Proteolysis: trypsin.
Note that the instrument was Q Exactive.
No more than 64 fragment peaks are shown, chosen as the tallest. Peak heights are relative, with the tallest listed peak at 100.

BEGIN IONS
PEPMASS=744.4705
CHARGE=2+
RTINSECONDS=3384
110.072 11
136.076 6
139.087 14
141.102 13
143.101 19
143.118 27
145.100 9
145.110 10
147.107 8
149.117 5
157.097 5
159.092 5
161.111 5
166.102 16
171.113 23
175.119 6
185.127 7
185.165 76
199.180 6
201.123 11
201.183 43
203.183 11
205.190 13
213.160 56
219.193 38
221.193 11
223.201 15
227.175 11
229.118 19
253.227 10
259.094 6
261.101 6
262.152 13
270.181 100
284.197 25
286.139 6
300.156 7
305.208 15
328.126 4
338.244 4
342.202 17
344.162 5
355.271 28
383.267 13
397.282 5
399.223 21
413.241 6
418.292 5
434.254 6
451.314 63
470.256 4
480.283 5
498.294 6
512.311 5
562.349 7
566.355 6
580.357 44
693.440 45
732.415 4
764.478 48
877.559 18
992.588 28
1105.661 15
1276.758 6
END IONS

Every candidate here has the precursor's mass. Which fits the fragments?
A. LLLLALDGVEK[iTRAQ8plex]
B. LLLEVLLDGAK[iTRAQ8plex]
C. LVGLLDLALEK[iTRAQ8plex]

C, peptide LVGLLDLALEK[iTRAQ8plex]. Matched b and y fragment ions: 3 for A, 2 for B and 10 for C.

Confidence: almost certain
Fragment matches:
* 143.118 = GL-28 internal
* 157.097 = VG internal
* 171.113 = GL internal
* 185.127 = LA internal
* 185.165 = a2
* 199.180 = LL-28 internal
* 201.123 = LD-28 internal
* 213.160 = b2
* 227.175 = LL internal
* 229.118 = LD internal
* 270.181 = b3
* 284.197 = GLL internal
* 300.156 = DLA internal
* 342.202 = LLD internal
* 355.271 = a4
* 383.267 = b4
* 399.223 = GLLD internal
* 451.314 = y1
* 562.349 = y2-18
* 580.357 = y2
* 693.440 = y3
* 764.478 = y4
* 877.559 = y5
* 992.588 = y6
* 1105.661 = y7